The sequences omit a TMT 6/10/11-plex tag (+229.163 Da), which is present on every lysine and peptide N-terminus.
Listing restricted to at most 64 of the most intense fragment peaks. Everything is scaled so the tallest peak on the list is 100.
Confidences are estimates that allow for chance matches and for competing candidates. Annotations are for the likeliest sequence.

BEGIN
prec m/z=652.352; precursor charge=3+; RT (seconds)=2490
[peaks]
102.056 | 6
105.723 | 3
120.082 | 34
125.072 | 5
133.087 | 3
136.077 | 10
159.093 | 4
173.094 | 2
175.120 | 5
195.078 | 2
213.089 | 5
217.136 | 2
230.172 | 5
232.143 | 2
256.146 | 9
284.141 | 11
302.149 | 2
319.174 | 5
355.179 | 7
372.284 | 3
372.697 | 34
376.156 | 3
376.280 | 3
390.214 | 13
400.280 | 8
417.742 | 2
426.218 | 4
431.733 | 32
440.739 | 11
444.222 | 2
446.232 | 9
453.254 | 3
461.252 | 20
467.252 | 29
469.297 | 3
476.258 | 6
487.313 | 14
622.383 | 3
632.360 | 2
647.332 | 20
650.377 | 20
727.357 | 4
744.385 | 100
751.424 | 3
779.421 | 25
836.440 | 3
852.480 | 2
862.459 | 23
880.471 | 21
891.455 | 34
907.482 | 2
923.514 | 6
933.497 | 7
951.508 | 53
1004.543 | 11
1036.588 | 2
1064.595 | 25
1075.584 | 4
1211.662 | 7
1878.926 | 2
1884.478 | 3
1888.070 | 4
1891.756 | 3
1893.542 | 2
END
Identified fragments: 102.056 [imm. E], 120.082 [imm. F], 136.077 [imm. Y], 159.093 [imm. W], 173.094 [TA internal], 175.120 [y_1], 230.172 [cleaved tag], 232.143 [y_2], 256.146 [PW-CO internal], 284.141 [PW internal], 302.149 [y_3-NH3], 319.174 [y_3], 355.179 [PWA internal], 372.284 [a_2], 372.697 [y_7^2], 390.214 [y_4], 400.280 [b_2], 426.218 [PWAA internal], 444.222 [y_5-NH3], 446.232 [y_8^2], 461.252 [y_5], 469.297 [b_3-H2O], 487.313 [b_3], 622.383 [a_4], 647.332 [y_6], 650.377 [b_4], 727.357 [y_7-NH3], 744.385 [y_7], 751.424 [a_5], 779.421 [b_5], 852.480 [a_6], 862.459 [b_6-H2O], 880.471 [b_6], 891.455 [y_8], 923.514 [a_7], 933.497 [b_7-H2O], 951.508 [b_7], 1004.543 [y_9], 1064.595 [b_8], 1075.584 [y_10], 1211.662 [b_9]
Peptide: GISYETAIFPWAASGR (99%)
Mods: only the fixed ones
Elemental formula: C88[13C]4H136N21[15N]O25
Monoisotopic mass: 1954.0152 Da
Bond coverage: 14 of 15
Measured neutral mass: 1954.034 Da
Residues whose order the peaks leave open: G1-I2

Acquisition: Protein digestion was performed with trypsin. The technique used to fragment the peptides was HCD.